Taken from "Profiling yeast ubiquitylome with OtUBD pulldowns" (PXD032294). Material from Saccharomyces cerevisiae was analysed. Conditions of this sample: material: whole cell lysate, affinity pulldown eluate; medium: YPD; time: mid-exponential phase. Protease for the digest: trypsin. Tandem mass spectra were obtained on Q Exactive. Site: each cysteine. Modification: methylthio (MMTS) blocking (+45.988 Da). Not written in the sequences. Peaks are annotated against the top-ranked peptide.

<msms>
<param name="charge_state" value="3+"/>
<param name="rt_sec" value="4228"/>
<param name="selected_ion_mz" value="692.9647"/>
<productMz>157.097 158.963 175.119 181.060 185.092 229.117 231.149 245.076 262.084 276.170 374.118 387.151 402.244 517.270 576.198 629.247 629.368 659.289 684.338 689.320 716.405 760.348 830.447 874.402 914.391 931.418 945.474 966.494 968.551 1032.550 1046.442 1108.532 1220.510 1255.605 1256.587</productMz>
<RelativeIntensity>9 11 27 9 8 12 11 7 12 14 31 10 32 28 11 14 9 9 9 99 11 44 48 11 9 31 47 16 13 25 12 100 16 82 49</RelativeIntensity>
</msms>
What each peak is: [(175.119, "y_1 +R"), (402.244, "y_3 +NL"), (517.270, "y_4 +D"), (689.320, "y_6 +GD"), (760.348, "y_7 +A"), (874.402, "y_8 +N"), (931.418, "y_9 +G"), (1046.442, "y_10 +D"), (1220.510, "y_12 +SS"), (659.289, "y_13(2+) +P"), (229.117, "b_2 +ID"), (914.391, "y_9-17"), (374.118, "internal-DEE"), (387.151, "internal-PSSD")]
Best hit: IDEEMAAPSSDGNAGDDNLR, probability 0.99
Formula: C81H129N25O37S | Theoretical neutral mass: 2075.8702 Da | Share of listed intensity explained: 42% | Backbone bonds with an ion: 11 of 19 | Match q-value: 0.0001 | Protein match: Vacuolar lysine transporter YPQ1 (YPQ1, Q12010)